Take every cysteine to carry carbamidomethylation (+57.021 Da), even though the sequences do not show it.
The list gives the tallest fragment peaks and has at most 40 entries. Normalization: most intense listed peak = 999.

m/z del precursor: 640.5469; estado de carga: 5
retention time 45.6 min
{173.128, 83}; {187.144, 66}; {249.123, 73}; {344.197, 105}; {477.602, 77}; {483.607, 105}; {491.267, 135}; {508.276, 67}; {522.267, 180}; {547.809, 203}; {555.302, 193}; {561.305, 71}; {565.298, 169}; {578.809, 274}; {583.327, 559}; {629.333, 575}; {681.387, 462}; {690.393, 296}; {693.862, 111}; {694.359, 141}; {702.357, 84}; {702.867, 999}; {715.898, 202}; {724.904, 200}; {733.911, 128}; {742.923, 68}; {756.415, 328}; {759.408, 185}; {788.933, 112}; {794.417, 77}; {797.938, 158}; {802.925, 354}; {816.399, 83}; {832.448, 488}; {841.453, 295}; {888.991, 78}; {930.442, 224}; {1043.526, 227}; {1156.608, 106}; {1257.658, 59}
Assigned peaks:
y4+: 508.276
y5+ +G: 565.298
y6+ +H: 702.357
y7+ +N: 816.399
y8+ +N: 930.442
y9+ +L: 1043.526
y9++: 522.267
y10+ +L: 1156.608
y10++: 578.809
y11+ +T: 1257.658
y11++: 629.333
y12++ +F: 702.867
y13++ +L: 759.408
y14++ +S: 802.925
b6+: 756.415
b8++ +PQ: 491.267
b9++ +I: 547.809
b10++ +A: 583.327
b12++ +LT: 690.393
b13++ +S: 733.911
b14++ +Q: 797.938
b15++ +S: 841.453
b15+++: 561.305
y12-H2O++: 693.862
y12-NH3++: 694.359
y14-NH3++: 794.417
b12-H2O++: 681.387
b13-H2O++: 724.904
b14-H2O++: 788.933
b15-H2O++: 832.448
b16-H2O++: 888.991
int(FT): 249.123
Interpretation: LVSRYHPQIALTSQSLFTLLNNHGPTYK, probability 99%
Mods: none
Elemental formula: C146H228N40O41
Intensity explained: 89%
Protein: Little elongation complex subunit 2 (ICE2, Q659A1)
Neutral mass: 3197.698 Da

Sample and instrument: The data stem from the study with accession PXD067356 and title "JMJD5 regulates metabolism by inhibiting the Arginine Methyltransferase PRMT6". Species in the dataset: Homo sapiens and Mus musculus. Cleavage enzyme: trypsin. Data were collected with HCD fragmentation on Orbitrap Fusion Lumos.